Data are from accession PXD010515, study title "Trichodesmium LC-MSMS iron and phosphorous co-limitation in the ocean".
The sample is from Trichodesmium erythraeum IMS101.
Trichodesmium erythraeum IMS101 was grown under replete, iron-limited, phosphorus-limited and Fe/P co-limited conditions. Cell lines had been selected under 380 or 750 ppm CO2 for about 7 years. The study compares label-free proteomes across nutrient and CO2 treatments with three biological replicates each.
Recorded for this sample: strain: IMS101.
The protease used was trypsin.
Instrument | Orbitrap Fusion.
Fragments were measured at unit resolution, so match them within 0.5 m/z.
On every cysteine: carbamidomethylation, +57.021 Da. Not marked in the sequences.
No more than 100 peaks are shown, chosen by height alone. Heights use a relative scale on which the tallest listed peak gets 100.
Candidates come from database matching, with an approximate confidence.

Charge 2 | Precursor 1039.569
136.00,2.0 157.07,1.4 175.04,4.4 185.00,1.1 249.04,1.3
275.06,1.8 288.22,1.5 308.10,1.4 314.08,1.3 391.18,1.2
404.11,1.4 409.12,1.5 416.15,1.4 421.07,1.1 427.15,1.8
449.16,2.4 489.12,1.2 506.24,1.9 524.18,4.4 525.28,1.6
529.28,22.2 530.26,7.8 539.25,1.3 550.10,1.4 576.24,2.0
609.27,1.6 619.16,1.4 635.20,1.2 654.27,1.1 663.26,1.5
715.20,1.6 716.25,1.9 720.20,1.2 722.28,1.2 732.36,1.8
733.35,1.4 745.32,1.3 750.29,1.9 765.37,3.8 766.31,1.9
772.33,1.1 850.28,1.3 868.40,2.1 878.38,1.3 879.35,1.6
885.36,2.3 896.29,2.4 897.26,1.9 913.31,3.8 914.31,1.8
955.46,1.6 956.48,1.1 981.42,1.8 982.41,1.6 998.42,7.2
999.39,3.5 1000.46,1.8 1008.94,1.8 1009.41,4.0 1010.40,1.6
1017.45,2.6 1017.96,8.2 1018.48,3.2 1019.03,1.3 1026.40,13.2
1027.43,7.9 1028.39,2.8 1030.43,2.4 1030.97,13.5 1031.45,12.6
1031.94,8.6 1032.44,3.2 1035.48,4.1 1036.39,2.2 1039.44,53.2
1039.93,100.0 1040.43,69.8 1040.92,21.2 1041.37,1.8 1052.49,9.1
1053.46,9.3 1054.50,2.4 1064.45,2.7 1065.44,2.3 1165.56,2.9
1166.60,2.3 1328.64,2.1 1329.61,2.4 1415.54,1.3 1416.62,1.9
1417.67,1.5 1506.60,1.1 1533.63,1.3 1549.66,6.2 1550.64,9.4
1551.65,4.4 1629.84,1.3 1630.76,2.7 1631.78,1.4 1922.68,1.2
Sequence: RYETLSYLPPLTDLQIR (very strong, 99%)
Mods: none; Bond coverage: 12 of 16; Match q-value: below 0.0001; Source protein: Ribulose bisphosphate carboxylase small subunit (cbbS, Q10WH8); Position in protein: 9-25; Taxon: Trichodesmium erythraeum; Observed mass: 2077.123 Da; Order not fixed by the main ion series: R1-E3, P10-L11, T12-D13
Fragment ions:
  136.00 Imm-Y
  157.07 y1-H2O
  175.04 y1
  288.22 y2
  416.15 y3
  421.07 a3
  449.16 b3
  529.28 y4
  530.26 y4 iso1
  550.10 b4
  635.20 a5
  663.26 b5
  722.28 a6
  732.36 b6-H2O
  745.32 y6
  750.29 b6
  765.37 y13²⁺
  885.36 a7
  896.29 b7-NH3
  913.31 b7
  914.31 b7 iso1
  955.46 y8
  956.48 y8 iso1
  1009.41 b8-NH3
  1010.40 b8-NH3 iso1
  1026.40 b8
  1027.43 b8 iso1
  1030.43 prec-H2O²⁺
  1031.45 prec-NH3²⁺
  1035.48 y9-NH3
  1036.39 y9-NH3 iso1
  1052.49 y9
  1165.56 y10
  1166.60 y10 iso1
  1328.64 y11
  1415.54 y12
  1416.62 b12-H2O
  1549.66 b13
  1629.84 y14